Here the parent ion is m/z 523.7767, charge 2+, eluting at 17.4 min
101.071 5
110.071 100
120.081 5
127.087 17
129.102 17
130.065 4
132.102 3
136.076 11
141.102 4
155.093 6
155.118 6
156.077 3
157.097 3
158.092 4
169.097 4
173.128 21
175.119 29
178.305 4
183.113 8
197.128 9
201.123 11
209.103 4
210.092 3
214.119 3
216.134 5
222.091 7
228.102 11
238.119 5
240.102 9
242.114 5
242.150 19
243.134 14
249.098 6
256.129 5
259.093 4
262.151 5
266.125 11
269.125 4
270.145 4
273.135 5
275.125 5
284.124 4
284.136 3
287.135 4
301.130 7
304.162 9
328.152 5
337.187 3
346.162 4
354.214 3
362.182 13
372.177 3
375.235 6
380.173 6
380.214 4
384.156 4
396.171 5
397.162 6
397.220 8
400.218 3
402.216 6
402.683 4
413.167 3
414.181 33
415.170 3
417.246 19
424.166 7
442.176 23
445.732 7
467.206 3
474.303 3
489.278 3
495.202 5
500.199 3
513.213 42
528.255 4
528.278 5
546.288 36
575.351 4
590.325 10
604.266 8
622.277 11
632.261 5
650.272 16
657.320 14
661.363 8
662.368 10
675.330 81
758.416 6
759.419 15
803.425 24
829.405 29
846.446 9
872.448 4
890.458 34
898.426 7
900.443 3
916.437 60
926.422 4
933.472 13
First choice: unassigned

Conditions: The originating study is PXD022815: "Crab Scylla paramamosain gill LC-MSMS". The specimen is from Scylla paramamosain. Digested with trypsin. Fragmentation was carried out by HCD, with Orbitrap Fusion Lumos as the instrument.